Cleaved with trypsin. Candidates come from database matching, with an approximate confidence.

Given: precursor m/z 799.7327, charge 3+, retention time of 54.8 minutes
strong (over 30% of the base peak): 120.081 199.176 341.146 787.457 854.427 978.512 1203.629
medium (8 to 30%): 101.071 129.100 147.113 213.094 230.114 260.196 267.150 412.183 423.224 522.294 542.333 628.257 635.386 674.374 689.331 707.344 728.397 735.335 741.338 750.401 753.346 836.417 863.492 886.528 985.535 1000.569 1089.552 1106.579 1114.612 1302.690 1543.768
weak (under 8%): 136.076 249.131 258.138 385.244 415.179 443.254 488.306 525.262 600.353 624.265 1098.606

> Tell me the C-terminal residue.
K = lysine.

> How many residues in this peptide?
Residue count: 21.

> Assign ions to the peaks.
147.113  y1 +K
423.224  y3 +FE
522.294  y4 +V
635.386  y5 +I
750.401  y6 +D
863.492  y7 +L
978.512  y8 +D
1106.579  y9 +Q
1203.629  y10 +P
1543.768  y13 +PDQ
443.254  b4
854.427  b8
1089.552  y9-NH3
836.417  b8-H2O
341.146  int(DPQ)
412.183  int(PQDA)
624.265  int(PQDAPD)
101.071  immonium Q
120.081  immonium F

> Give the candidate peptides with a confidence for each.
  LITDPQDAPDQPQDLDIVFEK - high, 99%

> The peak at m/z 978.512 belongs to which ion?
m/z 978.512 represents y8, namely the last 8 residues (DLDIVFEK), charge 1+.

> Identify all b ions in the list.
b4 and b8.